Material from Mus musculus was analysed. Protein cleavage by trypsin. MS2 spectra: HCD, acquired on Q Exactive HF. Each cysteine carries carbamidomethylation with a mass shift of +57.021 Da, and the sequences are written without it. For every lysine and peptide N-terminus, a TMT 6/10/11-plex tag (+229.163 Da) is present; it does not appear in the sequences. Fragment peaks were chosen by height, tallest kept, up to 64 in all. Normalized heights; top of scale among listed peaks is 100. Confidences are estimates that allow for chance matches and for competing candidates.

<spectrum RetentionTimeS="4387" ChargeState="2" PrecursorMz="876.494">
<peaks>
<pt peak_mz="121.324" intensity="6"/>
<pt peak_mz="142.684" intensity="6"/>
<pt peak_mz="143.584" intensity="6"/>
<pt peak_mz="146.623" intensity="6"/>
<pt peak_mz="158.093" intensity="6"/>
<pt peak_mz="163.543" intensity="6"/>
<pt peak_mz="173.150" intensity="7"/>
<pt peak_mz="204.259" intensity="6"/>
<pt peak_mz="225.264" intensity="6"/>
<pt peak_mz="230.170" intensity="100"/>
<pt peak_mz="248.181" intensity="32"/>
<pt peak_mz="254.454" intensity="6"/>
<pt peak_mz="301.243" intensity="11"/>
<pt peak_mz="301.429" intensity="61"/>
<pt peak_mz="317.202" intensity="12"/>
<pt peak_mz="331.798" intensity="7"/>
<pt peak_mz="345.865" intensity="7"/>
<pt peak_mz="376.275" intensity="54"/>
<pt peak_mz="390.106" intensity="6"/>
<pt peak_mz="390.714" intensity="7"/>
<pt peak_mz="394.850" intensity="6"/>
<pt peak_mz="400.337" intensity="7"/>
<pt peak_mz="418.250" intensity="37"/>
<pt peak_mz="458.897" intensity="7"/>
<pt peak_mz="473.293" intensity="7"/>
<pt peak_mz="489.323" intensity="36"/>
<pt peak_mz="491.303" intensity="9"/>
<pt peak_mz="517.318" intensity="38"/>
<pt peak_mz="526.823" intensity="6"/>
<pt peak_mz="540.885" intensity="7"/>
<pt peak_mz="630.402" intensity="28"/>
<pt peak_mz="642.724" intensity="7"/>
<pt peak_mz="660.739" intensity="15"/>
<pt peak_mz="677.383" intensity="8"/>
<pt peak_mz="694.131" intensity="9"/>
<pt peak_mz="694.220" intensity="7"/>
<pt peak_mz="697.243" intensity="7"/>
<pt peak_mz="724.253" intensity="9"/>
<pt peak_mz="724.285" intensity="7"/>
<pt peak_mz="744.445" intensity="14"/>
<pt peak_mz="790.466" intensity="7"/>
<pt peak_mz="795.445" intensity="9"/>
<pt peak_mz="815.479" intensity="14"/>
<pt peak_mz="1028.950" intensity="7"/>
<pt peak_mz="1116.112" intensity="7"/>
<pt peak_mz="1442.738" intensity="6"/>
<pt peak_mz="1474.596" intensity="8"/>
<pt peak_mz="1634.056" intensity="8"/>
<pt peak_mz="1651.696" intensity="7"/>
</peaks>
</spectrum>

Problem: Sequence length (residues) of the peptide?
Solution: 11 amino acid residues.

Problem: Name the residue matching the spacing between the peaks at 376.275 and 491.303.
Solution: A difference of 115.028 is observed; it matches aspartate (D), residue mass 115.027.

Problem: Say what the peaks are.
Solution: y1 = 376.275, y2 = 491.303, y3 = 677.383, y4 = 790.466, b1 = 317.202, b2 = 418.250, b3 = 517.318, b4 = 630.402, b5 = 744.445, b6 = 815.479, y2-H2O = 473.293, a3 = 489.323, whole tag = 230.170

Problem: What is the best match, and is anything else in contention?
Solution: STVINAM[Oxidation]LWDK
Conf.: confident

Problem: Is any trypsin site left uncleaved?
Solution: The peptide contains none.

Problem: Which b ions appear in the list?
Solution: b1, b2, b3, b4, b5 and b6.

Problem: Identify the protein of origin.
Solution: Mitofusin-2 (Mfn2, Q80U63), residues 110 to 120.